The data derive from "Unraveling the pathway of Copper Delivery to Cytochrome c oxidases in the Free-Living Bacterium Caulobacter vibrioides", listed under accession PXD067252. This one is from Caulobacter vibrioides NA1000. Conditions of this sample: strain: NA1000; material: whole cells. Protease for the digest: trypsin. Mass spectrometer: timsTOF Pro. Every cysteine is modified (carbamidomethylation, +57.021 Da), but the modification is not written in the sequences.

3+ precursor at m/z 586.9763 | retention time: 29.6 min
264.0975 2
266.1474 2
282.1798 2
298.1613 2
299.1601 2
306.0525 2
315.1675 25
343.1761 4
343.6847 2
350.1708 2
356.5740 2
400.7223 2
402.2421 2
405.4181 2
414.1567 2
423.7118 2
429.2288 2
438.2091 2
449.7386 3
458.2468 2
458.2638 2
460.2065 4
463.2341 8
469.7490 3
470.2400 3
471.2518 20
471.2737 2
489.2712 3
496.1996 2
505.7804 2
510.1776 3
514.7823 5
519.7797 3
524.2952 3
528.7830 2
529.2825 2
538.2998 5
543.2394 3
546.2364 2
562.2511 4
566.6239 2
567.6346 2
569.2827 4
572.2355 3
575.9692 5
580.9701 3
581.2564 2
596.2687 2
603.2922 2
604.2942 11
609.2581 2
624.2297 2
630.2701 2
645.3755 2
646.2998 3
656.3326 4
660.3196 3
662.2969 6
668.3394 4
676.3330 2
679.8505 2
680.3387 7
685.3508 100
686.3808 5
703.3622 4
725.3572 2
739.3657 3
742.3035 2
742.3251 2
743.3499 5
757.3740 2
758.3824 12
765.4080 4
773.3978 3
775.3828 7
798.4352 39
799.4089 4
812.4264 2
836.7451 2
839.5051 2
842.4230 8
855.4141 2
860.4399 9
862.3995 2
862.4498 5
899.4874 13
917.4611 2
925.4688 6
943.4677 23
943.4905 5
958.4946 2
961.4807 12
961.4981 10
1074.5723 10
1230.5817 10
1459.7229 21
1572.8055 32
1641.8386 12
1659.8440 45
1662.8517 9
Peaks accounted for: none
Putative peptide: no confident match
Precursor neutral mass: 1757.907 Da